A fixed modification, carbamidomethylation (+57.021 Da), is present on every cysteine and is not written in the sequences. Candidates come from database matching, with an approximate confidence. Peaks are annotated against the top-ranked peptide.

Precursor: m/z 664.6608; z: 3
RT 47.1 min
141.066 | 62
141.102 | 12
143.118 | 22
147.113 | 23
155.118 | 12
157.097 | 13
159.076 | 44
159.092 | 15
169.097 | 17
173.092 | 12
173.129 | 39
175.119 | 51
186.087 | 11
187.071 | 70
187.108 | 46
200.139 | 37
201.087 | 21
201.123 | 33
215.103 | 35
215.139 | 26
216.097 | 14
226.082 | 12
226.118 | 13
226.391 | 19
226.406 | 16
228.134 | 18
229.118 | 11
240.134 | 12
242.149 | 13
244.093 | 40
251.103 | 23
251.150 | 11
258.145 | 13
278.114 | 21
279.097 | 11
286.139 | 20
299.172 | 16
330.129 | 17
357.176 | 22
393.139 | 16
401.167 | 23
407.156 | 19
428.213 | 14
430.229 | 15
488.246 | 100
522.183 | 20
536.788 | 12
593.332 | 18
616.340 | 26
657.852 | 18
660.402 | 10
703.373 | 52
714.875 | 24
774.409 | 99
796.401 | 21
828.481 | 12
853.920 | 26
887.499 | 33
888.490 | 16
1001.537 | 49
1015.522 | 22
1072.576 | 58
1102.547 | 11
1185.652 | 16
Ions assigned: a2 at 159.076, y1 at 175.119, internal AN at 186.087, b2 at 187.071, internal DV-CO at 187.108, internal NI-CO at 200.139, internal DV at 215.103, internal NE-CO at 216.097, internal NE-H2O at 226.082, internal NI at 228.134, internal NE at 244.093, internal DY-CO at 251.103, a3 at 258.145, internal YN at 278.114, internal DY at 279.097, b3 at 286.139, internal LAN at 299.172, internal DVD at 330.129, internal NEL at 357.176, internal DYN at 393.139, b4 at 401.167, internal YNE at 407.156, internal NELA at 428.213, y4 at 488.246, internal DYNE at 522.183, y10(2+) at 536.788, y11(2+) at 593.332, y5 at 616.340, y12(2+) at 657.852, y6 at 703.373, y13(2+) at 714.875, y7 at 774.409, y14(2+) at 796.401, y15(2+) at 853.920, y8 at 887.499, y9 at 1001.537, y10 at 1072.576, y11 at 1185.652
Proposed peptides:
1. ADVDYNELANIASKPSER, almost certain
Elemental formula: C84H134N24O32 | Precursor error: +0.5 ppm | Matched intensity: 71% | Backbone bonds with an ion: 14 of 17 | From protein: Collagen alpha-1(XII) chain (COL12A1, Q99715) | Taxon: Homo sapiens | Stretches of unproven order: A1-D2, P15-E17

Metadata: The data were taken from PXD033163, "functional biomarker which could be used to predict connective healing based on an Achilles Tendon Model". Species: Homo sapiens. Experimental condition: material: Achilles tendon biopsy; clinical group: acute Achilles tendon rupture; method: C18 nanoLC, Q Exactive HF, data-dependent HCD. Protease: trypsin. The fragmentation method was HCD.